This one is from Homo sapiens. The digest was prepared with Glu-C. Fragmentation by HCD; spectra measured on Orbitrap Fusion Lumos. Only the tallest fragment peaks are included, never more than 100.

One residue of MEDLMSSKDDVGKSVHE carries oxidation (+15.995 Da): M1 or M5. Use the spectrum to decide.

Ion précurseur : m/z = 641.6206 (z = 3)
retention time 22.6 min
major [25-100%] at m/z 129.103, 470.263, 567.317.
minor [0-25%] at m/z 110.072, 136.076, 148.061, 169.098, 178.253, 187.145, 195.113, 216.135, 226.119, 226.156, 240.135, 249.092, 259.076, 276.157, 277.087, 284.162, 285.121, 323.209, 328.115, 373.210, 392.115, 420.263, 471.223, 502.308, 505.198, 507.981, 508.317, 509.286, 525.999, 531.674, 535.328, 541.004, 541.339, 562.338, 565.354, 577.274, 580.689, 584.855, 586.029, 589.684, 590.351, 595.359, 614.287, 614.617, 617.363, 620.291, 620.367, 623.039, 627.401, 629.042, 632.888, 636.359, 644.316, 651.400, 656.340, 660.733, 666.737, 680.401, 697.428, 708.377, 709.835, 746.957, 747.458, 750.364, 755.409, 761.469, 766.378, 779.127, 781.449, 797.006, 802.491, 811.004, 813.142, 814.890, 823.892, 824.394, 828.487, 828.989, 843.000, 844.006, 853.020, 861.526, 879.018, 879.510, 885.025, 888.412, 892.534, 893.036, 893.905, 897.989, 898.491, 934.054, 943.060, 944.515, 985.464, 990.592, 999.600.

With the modification on M1 there is a fit to b3 at 392.115, y13²⁺ at 709.835 and y15²⁺ at 823.892; with it on M5 there is not. The site is M1, that is, M(+15.99)EDLMSSKDDVGKSVHE.

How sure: confident
Ion assignments:
| m/z | ion |
|---|---|
| 110.072 | imm. H |
| 148.061 | y1 |
| 249.092 | a2 |
| 259.076 | b2-H2O |
| 277.087 | b2 |
| 285.121 | y2 |
| 328.115 | b3-CH4SO |
| 392.115 | b3 |
| 471.223 | y4 |
| 505.198 | b4 |
| 620.291 | parent-CH4SO³⁺ |
| 644.316 | y12²⁺ |
| 656.340 | y6 |
| 709.835 | y13²⁺ |
| 755.409 | y7 |
| 766.378 | y14²⁺ |
| 814.890 | y15-H2O²⁺ |
| 823.892 | y15²⁺ |
| 824.394 | y15²⁺+i |
| 888.412 | b16²⁺ |
| 985.464 | y9 |